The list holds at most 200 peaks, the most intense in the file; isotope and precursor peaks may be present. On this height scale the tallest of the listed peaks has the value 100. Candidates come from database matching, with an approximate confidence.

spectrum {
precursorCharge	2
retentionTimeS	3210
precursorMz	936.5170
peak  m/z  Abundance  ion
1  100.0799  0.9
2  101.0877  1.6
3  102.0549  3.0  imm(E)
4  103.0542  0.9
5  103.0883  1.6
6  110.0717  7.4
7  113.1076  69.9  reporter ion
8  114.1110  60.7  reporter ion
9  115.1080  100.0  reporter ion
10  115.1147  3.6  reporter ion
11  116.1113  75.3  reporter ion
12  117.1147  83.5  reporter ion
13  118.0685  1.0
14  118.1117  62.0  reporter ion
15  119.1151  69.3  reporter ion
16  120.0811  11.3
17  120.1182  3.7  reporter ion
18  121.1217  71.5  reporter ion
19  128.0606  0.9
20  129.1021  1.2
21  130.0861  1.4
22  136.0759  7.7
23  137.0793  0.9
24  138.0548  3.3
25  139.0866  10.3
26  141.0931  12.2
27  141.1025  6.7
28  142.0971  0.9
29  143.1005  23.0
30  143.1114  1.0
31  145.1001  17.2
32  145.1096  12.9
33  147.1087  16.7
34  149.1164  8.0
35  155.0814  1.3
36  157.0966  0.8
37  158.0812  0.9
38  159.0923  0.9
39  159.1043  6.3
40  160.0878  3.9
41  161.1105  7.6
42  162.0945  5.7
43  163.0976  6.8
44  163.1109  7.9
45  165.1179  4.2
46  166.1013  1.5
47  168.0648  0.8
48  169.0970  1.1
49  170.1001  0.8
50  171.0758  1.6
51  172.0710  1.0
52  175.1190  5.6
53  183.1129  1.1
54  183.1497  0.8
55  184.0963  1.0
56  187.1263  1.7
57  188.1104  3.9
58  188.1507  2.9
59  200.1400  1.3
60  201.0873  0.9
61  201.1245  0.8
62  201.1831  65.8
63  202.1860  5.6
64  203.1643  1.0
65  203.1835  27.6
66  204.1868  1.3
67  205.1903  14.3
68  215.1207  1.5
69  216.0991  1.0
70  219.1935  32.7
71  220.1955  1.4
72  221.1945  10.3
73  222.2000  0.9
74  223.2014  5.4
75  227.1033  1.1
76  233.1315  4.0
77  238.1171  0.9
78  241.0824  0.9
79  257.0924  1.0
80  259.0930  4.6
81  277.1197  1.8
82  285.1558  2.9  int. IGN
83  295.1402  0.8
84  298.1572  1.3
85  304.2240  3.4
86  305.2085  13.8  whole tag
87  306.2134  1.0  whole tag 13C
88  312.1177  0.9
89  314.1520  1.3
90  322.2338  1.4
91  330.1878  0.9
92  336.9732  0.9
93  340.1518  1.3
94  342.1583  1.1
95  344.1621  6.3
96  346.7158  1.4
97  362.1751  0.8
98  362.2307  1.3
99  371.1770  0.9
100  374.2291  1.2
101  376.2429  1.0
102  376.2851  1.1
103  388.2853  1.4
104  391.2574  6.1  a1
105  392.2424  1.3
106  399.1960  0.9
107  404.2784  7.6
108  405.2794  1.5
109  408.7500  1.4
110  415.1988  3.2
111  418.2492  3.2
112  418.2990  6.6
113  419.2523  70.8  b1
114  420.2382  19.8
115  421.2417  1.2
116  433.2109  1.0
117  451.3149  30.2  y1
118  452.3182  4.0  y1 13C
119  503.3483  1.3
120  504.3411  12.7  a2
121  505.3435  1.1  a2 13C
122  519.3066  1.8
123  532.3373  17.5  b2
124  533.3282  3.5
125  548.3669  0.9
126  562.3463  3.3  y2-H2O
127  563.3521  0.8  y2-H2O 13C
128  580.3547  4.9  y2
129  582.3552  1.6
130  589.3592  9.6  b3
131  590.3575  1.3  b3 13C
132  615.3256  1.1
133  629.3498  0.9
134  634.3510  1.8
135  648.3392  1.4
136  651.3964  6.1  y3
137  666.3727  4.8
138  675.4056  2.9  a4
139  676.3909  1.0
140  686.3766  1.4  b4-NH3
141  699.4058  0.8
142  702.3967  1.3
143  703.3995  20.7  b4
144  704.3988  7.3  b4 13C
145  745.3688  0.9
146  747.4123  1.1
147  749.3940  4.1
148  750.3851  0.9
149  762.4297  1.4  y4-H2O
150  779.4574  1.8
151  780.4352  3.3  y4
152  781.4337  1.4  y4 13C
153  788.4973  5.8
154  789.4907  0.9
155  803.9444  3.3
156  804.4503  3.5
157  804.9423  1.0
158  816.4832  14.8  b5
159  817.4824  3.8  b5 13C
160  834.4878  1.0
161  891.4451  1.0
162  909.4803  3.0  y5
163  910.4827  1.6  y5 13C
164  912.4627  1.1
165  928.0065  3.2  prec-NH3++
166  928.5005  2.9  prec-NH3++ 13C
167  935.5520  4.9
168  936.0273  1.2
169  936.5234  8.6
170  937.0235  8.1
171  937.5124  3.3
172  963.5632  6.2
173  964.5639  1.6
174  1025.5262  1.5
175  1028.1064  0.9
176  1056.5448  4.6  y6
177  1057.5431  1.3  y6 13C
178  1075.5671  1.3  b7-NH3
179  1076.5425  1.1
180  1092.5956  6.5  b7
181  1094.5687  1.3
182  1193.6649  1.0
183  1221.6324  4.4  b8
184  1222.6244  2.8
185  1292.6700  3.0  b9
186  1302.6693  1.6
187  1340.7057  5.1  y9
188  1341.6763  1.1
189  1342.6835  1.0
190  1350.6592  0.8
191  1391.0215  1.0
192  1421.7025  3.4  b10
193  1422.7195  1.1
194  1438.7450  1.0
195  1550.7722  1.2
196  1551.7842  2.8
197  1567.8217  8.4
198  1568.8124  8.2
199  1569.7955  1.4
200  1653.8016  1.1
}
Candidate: [+304.2054]-NIGNLFEEAEK[+304.2054] (firm, 99%)
PTMs: an iTRAQ 8-plex tag on the N-terminus and an iTRAQ 8-plex tag on K11; Precursor error: -3.0 ppm; Share of listed intensity explained: 60%; Backbone bonds with an ion: 10 of 10; From protein: Laminin subunit beta-1 (LAMB1, P07942); Location: 1245-1255; Species: Homo sapiens; Observed mass: 1871.019 Da; Order not shown by the fragments: none

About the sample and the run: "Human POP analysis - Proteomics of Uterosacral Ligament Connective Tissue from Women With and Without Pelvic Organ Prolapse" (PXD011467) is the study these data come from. This one is from Homo sapiens. Sample conditions: material: uterosacral ligament connective tissue. Enzyme used for proteolysis: trypsin. The peptides were measured on Q Exactive.